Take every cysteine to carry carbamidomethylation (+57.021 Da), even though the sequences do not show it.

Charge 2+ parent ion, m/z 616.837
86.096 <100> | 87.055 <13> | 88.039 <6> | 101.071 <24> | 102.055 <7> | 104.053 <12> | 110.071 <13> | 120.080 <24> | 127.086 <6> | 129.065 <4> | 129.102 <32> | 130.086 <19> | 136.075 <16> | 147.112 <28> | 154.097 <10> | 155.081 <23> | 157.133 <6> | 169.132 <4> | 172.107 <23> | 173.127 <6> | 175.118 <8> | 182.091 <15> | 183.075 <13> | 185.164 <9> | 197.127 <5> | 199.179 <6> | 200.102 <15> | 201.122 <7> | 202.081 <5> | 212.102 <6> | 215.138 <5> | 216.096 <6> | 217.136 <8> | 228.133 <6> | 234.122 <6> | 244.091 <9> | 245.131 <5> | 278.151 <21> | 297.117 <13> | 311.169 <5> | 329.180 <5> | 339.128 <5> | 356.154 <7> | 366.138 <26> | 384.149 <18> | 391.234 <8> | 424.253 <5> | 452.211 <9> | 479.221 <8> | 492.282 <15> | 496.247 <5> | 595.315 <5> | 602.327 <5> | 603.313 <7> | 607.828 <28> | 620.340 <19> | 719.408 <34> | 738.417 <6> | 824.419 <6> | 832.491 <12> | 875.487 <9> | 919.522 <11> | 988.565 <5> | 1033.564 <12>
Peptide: QANSLVQTLMK, 99%
Modified residues: none; Chemical formula: C52H93N15O17S; Share of listed intensity explained: 70%; Bond coverage: 9 of 10; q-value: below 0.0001; Protein: Osteoclast-stimulating factor 1 (myo1eb, A0A671UE07); Location: 566-576; Stretches of unproven order: Q1-A2
Peak assignments: 86.10 Imm-L/I; 87.06 Imm-N; 101.07 a1; 104.05 Imm-M; 129.10 y1-H2O; 130.09 y1-NH3; 147.11 y1; 172.11 a2; 173.13 SL-CO internal; 182.09 b2-H2O; 183.08 b2-NH3; 197.13 TL-H2O internal; 200.10 b2; 201.12 SL internal; 202.08 NS internal; 215.14 TL internal; 217.14 LM-CO internal; 228.13 VQ internal; 245.13 LM internal; 278.15 y2; 297.12 b3-NH3; 311.17 VQT-H2O internal; 329.18 VQT internal; 384.15 b4-NH3; 391.23 y3; 492.28 y4; 496.25 b5-H2O; 595.32 b6-H2O; 602.33 y5-H2O; 603.31 y5-NH3; 607.83 parent-H2O 2+; 620.34 y5; 719.41 y6; 824.42 b8-H2O; 832.49 y7; 919.52 y8; 1033.56 y9

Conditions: The sample material stems from Sparus aurata. The sample: material: skin mucus; treatment: hypoxia. The protease used was trypsin. The instrument in this experiment was Q Exactive.